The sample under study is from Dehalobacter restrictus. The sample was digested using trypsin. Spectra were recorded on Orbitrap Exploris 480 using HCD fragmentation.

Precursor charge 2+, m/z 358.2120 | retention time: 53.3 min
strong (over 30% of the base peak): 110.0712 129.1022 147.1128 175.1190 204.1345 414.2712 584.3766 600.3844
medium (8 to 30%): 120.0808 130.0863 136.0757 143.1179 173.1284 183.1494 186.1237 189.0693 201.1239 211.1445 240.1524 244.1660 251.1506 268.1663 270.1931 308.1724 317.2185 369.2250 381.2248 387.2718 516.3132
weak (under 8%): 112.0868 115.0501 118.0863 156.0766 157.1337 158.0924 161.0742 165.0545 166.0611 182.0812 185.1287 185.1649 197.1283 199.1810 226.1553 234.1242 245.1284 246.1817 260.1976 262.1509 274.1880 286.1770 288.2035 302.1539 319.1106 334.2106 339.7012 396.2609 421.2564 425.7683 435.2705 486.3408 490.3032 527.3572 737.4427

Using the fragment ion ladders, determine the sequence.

For the precursor at m/z 358.2120 in charge state 2+, the neutral mass is 714.409 Da.

y series, reading in from the C-terminus, initial value water plus a proton (19.018):
y1 147.1128: +128.0950 = K
y2 204.1345: +57.0217 = G
y3 317.2185: +113.0840 = L/I
y4 414.2712: +97.0527 = P
y5 527.3572: +113.0860 = L/I
y6 584.3766: +57.0194 = G
MH+ exceeds the last y ion by 131.04, corresponding to M

For the b series, read from the N-terminus and start from a proton (1.007):
b2 189.0693: +188.0620 = a gap that could be G + M, or S + T
b3 302.1539: +113.0846 = L/I

The peptide that matches is MGLPLGK, with a calculated mass of 714.410 Da. The ladders do not distinguish L from I.

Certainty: confident, 99%
Peak identities:
m/z 129.1022: y1-H2O
m/z 130.0863: y1-NH3
m/z 147.1128: y1
m/z 161.0742: a2
m/z 186.1237: y2-H2O
m/z 189.0693: b2
m/z 204.1345: y2
m/z 268.1663: int GLP
m/z 302.1539: b3
m/z 317.2185: y3
m/z 396.2609: y4-H2O
m/z 414.2712: y4
m/z 527.3572: y5
m/z 584.3766: y6